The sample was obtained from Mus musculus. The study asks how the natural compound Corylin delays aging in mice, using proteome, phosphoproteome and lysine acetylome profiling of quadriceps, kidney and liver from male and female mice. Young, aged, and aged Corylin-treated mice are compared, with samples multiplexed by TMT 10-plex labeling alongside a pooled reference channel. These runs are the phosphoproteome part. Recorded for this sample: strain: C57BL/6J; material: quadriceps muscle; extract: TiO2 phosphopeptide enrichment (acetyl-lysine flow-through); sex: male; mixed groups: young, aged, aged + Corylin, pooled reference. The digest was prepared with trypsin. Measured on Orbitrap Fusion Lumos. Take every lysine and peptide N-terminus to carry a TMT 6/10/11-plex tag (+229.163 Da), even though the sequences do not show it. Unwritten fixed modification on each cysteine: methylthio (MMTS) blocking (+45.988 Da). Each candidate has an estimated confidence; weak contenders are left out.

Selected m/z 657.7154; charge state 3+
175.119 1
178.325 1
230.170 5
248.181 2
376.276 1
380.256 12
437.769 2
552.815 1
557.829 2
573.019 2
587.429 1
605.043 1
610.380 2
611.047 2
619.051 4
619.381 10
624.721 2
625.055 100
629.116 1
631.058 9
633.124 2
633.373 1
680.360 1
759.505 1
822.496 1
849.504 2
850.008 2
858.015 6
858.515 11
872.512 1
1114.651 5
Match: KIS[Phospho]TEDINKR
Confidence: fairly confident
Alternatives: KIST[Phospho]EDINKR (doubtful)
The doubt is over which residue is modified.
Elemental formula: C74[13C]12H151N19[15N]3O27P; Matched intensity: 67%; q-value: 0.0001; Protein match: Cyclin-dependent kinase 16 (Cdk16, Q04735); Residues: 108-117; Measured neutral mass: 1970.124 Da; Residues the ladder does not order: I2-S3, T4-E5, I7-K9
Annotation for the first candidate:
- 175.119: y1
- 230.170: tag ion
- 380.256: y4²⁺
- 437.769: y5²⁺
- 552.815: y7²⁺
- 557.829: b6-H3PO4²⁺
- 587.429: b1
- 625.055: precursor-H3PO4³⁺
- 759.505: y4
- 849.504: b3-H2O
- 1114.651: b6-H3PO4